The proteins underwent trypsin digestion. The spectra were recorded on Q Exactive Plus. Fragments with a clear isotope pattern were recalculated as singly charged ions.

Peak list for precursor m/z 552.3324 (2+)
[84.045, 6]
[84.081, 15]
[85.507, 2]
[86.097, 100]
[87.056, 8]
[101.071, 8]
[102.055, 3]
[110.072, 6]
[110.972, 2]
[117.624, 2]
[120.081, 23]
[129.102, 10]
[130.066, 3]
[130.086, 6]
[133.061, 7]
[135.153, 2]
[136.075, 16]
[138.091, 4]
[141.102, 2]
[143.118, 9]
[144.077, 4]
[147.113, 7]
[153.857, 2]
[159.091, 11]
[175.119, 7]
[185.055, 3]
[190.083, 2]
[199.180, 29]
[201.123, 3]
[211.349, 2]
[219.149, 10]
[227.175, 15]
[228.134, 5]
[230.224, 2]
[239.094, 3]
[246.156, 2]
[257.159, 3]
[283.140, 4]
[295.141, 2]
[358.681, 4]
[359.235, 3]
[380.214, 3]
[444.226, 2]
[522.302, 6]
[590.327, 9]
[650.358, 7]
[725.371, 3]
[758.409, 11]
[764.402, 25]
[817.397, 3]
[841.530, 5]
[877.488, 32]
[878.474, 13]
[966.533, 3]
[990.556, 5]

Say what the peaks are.
immonium Q-17: 84.045
immonium L/I: 86.097
immonium N: 87.056
immonium Q: 101.071
immonium Y: 136.075
y1: 175.119
a2: 199.180
b2: 227.175
int. LN: 228.134
y2: 246.156
y3: 359.235
y4: 522.302
y5: 650.358
y6: 764.402
y7: 877.488

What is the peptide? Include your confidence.
ILLNQYLAR (0.99)

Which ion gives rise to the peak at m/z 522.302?
The identity of the m/z 522.302 peak is y4: the last 4 residues (YLAR), charge 1+.

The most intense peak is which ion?
You are looking at immonium L/I at m/z 86.097, which corresponds to the immonium ion of leucine or isoleucine.

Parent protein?
Outer membrane protein TolC (SAMN05444388_11041, A0A1M5SL23), residues 216 to 224 (not unique: other genes encoding it, 1).

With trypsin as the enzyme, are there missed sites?
None.